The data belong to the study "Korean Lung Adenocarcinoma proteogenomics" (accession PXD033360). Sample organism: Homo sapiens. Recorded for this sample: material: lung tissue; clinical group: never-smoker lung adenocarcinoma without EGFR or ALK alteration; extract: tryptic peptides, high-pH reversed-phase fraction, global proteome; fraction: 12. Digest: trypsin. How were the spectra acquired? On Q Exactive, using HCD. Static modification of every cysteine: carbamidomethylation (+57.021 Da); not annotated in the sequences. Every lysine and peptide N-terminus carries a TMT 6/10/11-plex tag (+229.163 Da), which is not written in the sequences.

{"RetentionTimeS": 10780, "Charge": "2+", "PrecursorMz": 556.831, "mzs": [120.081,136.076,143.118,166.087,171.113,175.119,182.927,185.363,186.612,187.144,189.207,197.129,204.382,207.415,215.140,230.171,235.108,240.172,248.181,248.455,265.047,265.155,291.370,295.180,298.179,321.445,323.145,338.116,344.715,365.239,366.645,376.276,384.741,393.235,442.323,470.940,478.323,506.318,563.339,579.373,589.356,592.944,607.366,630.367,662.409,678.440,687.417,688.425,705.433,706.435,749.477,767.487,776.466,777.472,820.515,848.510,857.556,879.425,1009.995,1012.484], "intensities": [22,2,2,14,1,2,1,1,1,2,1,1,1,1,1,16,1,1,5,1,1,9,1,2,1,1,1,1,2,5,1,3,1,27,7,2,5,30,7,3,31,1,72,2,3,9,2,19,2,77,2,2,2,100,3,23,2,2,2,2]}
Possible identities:
* YLTVAAVF (confidence 99%)
Modified residues: only the fixed ones; Intensity explained: 87%; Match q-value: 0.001; Measured neutral mass: 1111.647 Da; Cleavage: one end was not made by the enzyme; Order not fixed by the main ion series: none
Labelled peaks: immonium F = 120.081, immonium Y = 136.076, internal-VA-CO = 143.118, y_1 = 166.087, internal-VA = 171.113, internal-LT-CO = 187.144, internal-LT-H2O = 197.129, internal-LT = 215.140, cleaved tag = 230.171, y_2 = 265.155, a_1 = 365.239, b_1 = 393.235, a_2 = 478.323, b_2 = 506.318, a_3 = 579.373, b_3-H2O = 589.356, b_3 = 607.366, a_4 = 678.440, b_4-H2O = 688.425, b_4 = 706.435, a_5 = 749.477, b_5 = 777.472, a_6 = 820.515, b_6 = 848.510